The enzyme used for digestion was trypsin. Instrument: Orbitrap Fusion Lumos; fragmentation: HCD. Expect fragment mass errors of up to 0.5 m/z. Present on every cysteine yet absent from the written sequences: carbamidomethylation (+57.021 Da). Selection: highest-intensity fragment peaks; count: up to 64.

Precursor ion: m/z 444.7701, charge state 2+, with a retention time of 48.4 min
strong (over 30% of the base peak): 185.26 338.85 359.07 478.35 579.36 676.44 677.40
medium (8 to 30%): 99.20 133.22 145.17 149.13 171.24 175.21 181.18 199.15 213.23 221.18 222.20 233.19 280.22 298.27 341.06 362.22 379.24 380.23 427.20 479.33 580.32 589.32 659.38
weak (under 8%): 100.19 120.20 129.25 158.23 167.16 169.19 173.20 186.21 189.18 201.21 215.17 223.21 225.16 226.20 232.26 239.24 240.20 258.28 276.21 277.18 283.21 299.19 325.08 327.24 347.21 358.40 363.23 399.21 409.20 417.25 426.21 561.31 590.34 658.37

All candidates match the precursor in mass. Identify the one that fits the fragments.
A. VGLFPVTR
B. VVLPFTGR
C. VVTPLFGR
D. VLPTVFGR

The answer is D. Matched b and y ions stand at 3 for A, 5 for B, 5 for C and 9 for D.

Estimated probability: 0.99
What each peak is:
y1	175.21
y2	232.26
y3	379.24
y4	478.35
y5	579.36
y6	676.44
y6^2+	338.85
b2	213.23
y1-17	158.23
y2-17	215.17
y3-17	362.22
y5-18	561.31
y6-18	658.37
y6-17	659.38
a2	185.26
imm(F)	120.20
y3-17 M+1	363.23
y3 M+1	380.23
y4 M+1	479.33
y5 M+1	580.32
y6 M+1	677.40